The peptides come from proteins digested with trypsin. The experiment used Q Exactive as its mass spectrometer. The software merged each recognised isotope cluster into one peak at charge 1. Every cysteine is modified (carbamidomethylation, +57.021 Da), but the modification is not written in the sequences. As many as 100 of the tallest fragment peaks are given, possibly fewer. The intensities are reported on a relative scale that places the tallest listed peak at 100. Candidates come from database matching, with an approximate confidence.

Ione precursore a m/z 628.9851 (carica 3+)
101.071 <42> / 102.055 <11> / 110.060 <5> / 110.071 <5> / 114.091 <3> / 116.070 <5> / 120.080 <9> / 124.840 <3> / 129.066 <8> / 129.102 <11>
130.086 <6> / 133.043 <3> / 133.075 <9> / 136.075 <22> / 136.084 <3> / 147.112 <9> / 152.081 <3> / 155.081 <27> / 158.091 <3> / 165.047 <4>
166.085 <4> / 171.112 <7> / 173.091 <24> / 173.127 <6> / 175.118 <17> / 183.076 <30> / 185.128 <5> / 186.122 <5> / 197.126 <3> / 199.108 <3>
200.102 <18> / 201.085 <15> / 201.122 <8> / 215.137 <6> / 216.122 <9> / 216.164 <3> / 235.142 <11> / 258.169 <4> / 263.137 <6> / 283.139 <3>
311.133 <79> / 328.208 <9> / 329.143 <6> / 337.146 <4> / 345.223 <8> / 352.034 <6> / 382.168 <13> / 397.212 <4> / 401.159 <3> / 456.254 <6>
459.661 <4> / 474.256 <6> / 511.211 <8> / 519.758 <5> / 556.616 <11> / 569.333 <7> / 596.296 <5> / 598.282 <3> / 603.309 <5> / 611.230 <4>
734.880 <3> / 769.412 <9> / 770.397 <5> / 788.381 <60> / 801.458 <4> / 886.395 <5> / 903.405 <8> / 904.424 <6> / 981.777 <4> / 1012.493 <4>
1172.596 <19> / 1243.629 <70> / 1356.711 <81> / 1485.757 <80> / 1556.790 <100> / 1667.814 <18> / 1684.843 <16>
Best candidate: EAQAELALRN[Deamidated]GQEEVAR 99%
Mods: deamidation on N10
Formula: C77H129N25O30
Monoisotopic mass: 1883.9337 Da
Precursor mass error: -0.1 ppm
Share of listed intensity explained: 72%
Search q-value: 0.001
Measured neutral mass: 1883.933 Da
Order taken from the database: E1-A2, L8-R9, G11-Q12, V15-A16
Annotated peaks:
101.071	Imm-Q
102.055	a1
158.091	y1-NH3
171.112	internal-VA
173.091	a2
175.118	y1
183.076	b2-H2O
185.128	internal-LA
200.102	internal-AQ
201.085	b2
311.133	b3-H2O
329.143	b3
345.223	y3
382.168	b4-H2O
456.254	y4-H2O
474.256	y4
511.211	b5-H2O
603.309	y5
770.397	y14-NH3^2+
788.381	y7
886.395	y8-NH3
903.405	y8
1172.596	y10
1243.629	y11
1356.711	y12
1485.757	y13
1556.790	y14
1667.814	y15-NH3
1684.843	y15